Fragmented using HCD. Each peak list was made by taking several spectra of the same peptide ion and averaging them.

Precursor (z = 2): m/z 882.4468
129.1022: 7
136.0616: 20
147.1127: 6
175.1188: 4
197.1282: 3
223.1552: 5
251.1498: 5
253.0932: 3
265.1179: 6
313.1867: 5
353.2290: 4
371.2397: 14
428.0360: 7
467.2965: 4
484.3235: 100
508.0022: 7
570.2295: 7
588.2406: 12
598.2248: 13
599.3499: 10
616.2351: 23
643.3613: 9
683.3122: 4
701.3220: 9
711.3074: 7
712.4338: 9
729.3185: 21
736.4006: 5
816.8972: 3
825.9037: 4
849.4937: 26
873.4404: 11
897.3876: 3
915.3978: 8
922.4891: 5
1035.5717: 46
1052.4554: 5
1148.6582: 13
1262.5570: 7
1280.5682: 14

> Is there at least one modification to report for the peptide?
No, there is none to report.

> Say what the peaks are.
{"484.3235": "y4", "599.3499": "y5 +D", "712.4338": "y6 +I", "849.4937": "y7 +H", "1035.5717": "y8 +W", "1148.6582": "y9 +I", "643.3613": "y10^2 +H", "616.2351": "b5", "729.3185": "b6 +I", "915.3978": "b7 +W", "1052.4554": "b8 +H", "1280.5682": "b10 +ID", "816.8972": "b13^2 +PVR", "467.2965": "y4-NH3", "598.2248": "b5-H2O", "711.3074": "b6-H2O", "897.3876": "b7-H2O", "1262.5570": "b10-H2O", "265.1179": "a2", "588.2406": "a5", "701.3220": "a6", "873.4404": "parent-H2O^2", "197.1282": "internal PV", "223.1552": "internal HI-CO", "251.1498": "internal HI", "253.0932": "internal DH", "353.2290": "internal PVR"}

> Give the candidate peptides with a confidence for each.
EYADHIWHIDPVRL, confident

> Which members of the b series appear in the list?
b5, b6, b7, b8, b10 and b13.